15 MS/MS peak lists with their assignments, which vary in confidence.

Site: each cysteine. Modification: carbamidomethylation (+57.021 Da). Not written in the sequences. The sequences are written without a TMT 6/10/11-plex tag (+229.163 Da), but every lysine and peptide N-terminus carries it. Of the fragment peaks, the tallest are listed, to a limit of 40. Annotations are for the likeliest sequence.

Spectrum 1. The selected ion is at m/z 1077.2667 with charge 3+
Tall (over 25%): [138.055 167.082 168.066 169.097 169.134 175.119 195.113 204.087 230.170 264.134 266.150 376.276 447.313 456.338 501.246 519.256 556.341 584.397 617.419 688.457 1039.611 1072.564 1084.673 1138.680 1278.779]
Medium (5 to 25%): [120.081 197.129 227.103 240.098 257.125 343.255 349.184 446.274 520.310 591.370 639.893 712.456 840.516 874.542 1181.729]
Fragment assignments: nothing assigned
Best hit: unknown

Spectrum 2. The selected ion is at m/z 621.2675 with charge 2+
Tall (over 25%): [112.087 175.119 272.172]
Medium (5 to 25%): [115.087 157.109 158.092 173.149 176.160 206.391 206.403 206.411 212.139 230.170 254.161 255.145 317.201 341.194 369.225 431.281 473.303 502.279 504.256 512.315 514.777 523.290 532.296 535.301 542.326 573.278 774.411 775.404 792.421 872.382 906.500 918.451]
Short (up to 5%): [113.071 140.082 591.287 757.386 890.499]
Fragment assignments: 175.119 y1, 272.172 y2, 317.201 b1, 473.303 b2, 157.109 y1-H2O, 158.092 y1-NH3, 254.161 y2-H2O, 255.145 y2-NH3, 341.194 y3-H3PO4, 504.256 y4-H3PO4, 542.326 b3-H3PO4, 872.382 b5-H3PO4, 112.087 imm(R-NH3), 230.170 cleaved tag
Best hit: SRS(ph)YS(ph)PR (prob. 85%); S(ph)RSYS(ph)PR (prob. 15%)
Precursor error: -0.1 ppm
Backbone bonds with an ion: 4 of 6

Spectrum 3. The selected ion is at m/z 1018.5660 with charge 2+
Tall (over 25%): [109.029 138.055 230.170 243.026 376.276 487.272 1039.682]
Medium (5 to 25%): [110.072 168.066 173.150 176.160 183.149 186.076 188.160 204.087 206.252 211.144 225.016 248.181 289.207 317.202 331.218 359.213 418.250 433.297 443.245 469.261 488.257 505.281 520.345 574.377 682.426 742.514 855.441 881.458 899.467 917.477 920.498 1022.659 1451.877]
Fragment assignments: nothing assigned
Best hit: no peptide assigned

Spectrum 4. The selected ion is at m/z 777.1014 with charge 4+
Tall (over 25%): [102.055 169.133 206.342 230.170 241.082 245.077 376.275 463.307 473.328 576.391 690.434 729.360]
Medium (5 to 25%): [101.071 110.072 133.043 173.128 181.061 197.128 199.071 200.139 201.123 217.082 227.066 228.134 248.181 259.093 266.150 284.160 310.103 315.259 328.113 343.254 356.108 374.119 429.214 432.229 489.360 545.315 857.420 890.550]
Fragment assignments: nothing assigned
Best hit: none found

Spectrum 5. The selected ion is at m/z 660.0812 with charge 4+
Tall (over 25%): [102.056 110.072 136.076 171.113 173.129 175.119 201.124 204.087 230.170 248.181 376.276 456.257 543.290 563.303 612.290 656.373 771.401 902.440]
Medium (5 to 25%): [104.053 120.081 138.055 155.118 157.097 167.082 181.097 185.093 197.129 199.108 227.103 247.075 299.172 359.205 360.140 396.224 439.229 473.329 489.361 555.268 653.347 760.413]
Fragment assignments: nothing assigned
Best hit: unassigned

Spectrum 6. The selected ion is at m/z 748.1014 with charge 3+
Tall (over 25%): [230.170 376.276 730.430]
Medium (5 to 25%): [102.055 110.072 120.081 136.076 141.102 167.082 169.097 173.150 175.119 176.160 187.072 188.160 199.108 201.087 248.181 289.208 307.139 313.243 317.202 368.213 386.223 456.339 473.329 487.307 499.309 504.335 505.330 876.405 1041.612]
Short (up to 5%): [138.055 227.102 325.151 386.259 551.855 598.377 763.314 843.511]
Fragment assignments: nothing assigned
Best hit: no peptide assigned

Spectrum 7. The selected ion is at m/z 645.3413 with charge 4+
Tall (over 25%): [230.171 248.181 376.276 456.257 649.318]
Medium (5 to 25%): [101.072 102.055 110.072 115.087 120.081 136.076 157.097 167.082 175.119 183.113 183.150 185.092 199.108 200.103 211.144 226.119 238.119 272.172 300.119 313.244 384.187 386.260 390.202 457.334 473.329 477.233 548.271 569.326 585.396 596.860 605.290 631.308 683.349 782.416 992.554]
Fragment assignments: nothing assigned
Best hit: none found

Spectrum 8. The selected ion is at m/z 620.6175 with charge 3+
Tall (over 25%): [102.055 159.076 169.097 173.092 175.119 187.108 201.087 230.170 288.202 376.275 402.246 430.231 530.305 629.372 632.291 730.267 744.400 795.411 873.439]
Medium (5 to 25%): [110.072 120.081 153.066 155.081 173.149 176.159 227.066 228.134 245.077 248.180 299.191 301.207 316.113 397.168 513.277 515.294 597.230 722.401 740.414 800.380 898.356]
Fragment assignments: 175.119 y1, 288.202 y2, 402.246 y3, 530.305 y4, 629.372 y5, 744.400 y6, 873.439 y7, 397.168 b1, 730.267 b4, 513.277 y4-NH3, 430.231 b2-H3PO4, 597.230 b3-H2O, 632.291 b4-H3PO4, 898.356 b6-H2O, 159.076 int. SA, 169.097 int. VS-H2O, 173.092 int. AE-CO, 187.108 int. VS, 201.087 int. AE, 227.066 int. ED-H2O, 228.134 int. VQ, 245.077 int. ED, 316.113 int. AED, 102.055 imm(E), 230.170 cleaved tag
Best hit: S(ph)MSDVSAEDVQNLR (prob. 95%)
Precursor error: -1.5 ppm
Backbone bonds with an ion: 9 of 13

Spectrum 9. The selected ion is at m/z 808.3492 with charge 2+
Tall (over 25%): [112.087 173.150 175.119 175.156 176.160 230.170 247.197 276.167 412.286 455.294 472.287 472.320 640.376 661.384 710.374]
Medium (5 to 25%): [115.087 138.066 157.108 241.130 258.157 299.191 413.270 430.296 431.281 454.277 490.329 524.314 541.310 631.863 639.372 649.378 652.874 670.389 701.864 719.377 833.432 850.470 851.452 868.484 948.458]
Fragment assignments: 175.119 y1, 276.167 y2, 472.287 y4, 157.108 y1-H2O, 258.157 y2-H2O, 454.277 y4-H2O, 541.310 y5-H3PO4, 455.294 b2-H3PO4, 112.087 imm(R-NH3), 230.170 cleaved tag
Best hit: S(ph)RS(ph)RTS(ph)PVTR (prob. 45%); S(ph)RSRT(ph)S(ph)PVTR (prob. 35%); SRS(ph)RT(ph)S(ph)PVTR (prob. 10%)

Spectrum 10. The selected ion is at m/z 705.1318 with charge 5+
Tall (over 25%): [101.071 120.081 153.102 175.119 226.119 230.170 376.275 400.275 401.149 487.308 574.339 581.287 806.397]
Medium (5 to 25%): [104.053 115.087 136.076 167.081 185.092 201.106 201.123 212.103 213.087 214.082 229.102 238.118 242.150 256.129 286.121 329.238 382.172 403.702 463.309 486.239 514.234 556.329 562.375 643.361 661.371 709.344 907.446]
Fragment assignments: nothing assigned
Best hit: unassigned

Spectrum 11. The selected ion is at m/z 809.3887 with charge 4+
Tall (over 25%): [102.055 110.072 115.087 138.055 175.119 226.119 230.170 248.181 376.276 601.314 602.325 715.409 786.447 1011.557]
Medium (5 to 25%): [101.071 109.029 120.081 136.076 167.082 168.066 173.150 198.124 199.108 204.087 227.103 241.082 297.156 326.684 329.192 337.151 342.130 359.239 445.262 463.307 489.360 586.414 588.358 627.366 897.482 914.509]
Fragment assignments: nothing assigned
Best hit: none found

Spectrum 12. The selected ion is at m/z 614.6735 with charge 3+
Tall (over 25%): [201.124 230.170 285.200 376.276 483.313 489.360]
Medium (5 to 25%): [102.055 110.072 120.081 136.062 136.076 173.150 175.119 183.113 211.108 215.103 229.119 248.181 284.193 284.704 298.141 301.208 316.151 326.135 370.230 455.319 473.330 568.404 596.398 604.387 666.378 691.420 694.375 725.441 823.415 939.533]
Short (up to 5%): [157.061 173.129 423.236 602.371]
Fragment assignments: 376.276 y1, 489.360 y2, 604.387 y3, 691.420 y4, 301.208 b1, 694.375 b4, 823.415 b5, 370.230 b2-H3PO4, 483.313 b3-H3PO4, 596.398 b4-H3PO4, 725.441 b5-H3PO4, 939.533 b7-H3PO4, 666.378 a4, 173.129 int. LS-CO, 183.113 int. LS-H2O, 201.124 int. LS, 211.108 int. EV-H2O, 215.103 int. VD, 229.119 int. EV, 298.141 int. DLS-H2O, 316.151 int. DLS, 102.055 imm(E), 230.170 cleaved tag
Best hit: AS(ph)LIEVDLSDLK with an M+1 precursor (prob. 99%)
Backbone bonds with an ion: 7 of 11

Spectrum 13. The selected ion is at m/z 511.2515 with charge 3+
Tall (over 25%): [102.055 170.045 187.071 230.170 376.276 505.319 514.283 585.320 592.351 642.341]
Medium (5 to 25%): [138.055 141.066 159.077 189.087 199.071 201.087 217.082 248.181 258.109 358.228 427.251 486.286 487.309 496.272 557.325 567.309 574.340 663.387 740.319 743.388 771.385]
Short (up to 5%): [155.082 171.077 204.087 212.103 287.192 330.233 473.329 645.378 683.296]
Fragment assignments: 376.276 y1, 505.319 y2, 592.351 y3, 663.387 y4, 287.192 b1, 358.228 b2, 683.296 b5, 740.319 b6, 487.309 y2-H2O, 574.340 y3-H2O, 645.378 y4-H2O, 427.251 b3-H3PO4, 514.283 b4-H3PO4, 585.320 b5-H3PO4, 642.341 b6-H3PO4, 771.385 b7-H3PO4, 330.233 a2, 141.066 int. SA-H2O, 159.077 int. SA, 187.071 int. GE, 189.087 int. SE-CO, 199.071 int. SE-H2O, 201.087 int. EA, 217.082 int. SE, 258.109 int. AGE, 102.055 imm(E), 230.170 cleaved tag
Best hit: GAS(ph)SAGEASEK (prob. 90%); GASS(ph)AGEASEK (prob. 10%)
Precursor error: -0.4 ppm
Backbone bonds with an ion: 8 of 10

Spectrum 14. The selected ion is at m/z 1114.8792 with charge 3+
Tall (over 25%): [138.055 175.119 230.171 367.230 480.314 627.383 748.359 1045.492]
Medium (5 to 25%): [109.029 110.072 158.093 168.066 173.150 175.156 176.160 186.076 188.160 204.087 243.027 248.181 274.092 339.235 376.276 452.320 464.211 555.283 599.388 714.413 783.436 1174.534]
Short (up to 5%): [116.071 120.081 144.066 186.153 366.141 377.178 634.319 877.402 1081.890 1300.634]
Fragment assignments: nothing assigned
Best hit: no peptide assigned

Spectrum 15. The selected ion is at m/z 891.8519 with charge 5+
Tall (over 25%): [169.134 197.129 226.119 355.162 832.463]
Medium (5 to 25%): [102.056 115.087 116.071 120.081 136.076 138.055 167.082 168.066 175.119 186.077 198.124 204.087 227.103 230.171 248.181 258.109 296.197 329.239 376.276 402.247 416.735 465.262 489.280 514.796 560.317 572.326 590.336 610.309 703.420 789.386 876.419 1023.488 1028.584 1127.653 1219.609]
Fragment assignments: nothing assigned
Best hit: none found

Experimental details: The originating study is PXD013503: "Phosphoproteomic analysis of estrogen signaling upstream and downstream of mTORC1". The specimen is from Homo sapiens. MS instrument: Q Exactive.